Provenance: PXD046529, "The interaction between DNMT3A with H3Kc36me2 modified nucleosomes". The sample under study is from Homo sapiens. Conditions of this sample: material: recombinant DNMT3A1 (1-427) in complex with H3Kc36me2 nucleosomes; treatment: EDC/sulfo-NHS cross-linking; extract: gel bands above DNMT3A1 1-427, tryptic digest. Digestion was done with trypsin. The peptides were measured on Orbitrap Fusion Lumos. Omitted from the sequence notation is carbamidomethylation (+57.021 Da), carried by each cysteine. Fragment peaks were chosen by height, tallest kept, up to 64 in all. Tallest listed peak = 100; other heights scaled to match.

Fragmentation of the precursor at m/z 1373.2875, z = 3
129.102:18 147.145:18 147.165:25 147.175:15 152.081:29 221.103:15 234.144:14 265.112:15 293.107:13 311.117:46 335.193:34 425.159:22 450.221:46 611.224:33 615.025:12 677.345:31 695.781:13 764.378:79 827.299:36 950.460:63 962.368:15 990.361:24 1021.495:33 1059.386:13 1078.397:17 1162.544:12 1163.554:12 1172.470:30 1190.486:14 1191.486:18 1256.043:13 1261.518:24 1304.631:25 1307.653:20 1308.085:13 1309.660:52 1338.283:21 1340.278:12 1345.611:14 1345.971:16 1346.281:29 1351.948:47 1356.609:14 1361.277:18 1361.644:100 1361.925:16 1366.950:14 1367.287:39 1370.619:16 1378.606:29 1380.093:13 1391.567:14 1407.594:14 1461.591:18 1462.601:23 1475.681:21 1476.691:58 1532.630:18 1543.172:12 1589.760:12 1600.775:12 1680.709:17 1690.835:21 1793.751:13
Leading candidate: HM(+15.99)NADTDYSIAEAAFNK(+42.01)GETAMTINGPWAWSNIDTSK via the M+2 peak
ID confidence: 55%
Close rivals: HM(+15.99)NADTDYSIAEAAFNK(+42.01)GETAMTIN(+0.98)GPWAWSNIDTSK via the M+1 peak (confidence 20%); HMNADTDYSIAEAAFNK(+42.01)GETAM(+15.99)TINGPWAWSNIDTSK via the M+2 peak (confidence 15%)
Source protein: Maltose/maltodextrin-binding periplasmic protein (malE, P0AEX9)
Protein's organism: Escherichia coli
Interpreted peaks (best match): 129.102 (y1-H2O+), 221.103 (b2-CH4SO+), 234.144 (y2+), 293.107 (b5++), 335.193 (y3+), 450.221 (y4+), 677.345 (y6+), 764.378 (y7+), 950.460 (y8+), 1021.495 (y9+), 1304.631 (y11+), 1361.644 (y12+), 1366.950 (precursor-NH3+++), 1367.287 (precursor-NH3+++ iso1), 1475.681 (y13+), 1476.691 (y27++)